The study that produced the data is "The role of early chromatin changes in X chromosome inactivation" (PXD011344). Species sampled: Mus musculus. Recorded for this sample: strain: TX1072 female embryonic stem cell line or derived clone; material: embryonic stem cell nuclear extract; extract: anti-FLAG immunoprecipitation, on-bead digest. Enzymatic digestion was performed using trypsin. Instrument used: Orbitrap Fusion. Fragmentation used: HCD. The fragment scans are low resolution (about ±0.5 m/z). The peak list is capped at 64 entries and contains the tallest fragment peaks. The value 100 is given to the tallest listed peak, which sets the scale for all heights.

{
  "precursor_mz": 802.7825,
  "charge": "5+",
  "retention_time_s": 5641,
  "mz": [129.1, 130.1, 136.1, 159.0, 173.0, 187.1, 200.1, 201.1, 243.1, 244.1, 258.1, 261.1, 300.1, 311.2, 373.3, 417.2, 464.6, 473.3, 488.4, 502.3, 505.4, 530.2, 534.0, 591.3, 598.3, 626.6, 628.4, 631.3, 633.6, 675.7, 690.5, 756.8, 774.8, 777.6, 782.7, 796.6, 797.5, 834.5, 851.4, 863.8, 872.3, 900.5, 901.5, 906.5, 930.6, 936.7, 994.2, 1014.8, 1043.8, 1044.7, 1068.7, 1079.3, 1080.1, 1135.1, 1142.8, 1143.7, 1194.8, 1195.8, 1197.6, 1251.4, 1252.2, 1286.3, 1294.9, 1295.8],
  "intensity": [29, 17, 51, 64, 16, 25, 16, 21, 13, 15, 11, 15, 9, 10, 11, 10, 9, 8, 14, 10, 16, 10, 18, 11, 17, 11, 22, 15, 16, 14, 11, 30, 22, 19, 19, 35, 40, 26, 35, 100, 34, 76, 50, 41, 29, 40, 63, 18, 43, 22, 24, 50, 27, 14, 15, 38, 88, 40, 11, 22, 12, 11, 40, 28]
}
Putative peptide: MEKLEGYWGEAQSLCQAVDEHLRETQAQYQALER
Confidence: 0.90
Competing matches: nothing close
Modified residues: none | Formula: C172H265N49O58S2 | Calculated monoisotopic mass: 4008.8734 Da | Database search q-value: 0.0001 | Source protein: Neurabin-2 (Ppp1r9b, Q6R891) | Position in protein: 720-753 | Residues the ladder does not order: M1-E2, K3-L4, G6-Y7, W8-A11, C15-Q16, H21-Q30, L32-R34
Ions assigned: 136.1 Imm-Y | 159.0 Imm-W | 243.1 b(2)-H2O | 261.1 b(2) | 417.2 y(3) | 488.4 y(4) | 502.3 b(4) | 598.3 y(5)-H2O | 631.3 b(5) | 851.4 b(7) | 863.8 y(22)^3+ or b(15)^2+ | 872.3 y(14)^2+ | 906.5 y(23)^3+ | 936.7 y(15)^2+ | 994.2 y(16)^2+ | 1043.8 y(17)^2+ | 1079.3 y(18)^2+ | 1194.8 y(20)^2+ | 1251.4 y(21)^2+ | 1294.9 y(22)^2+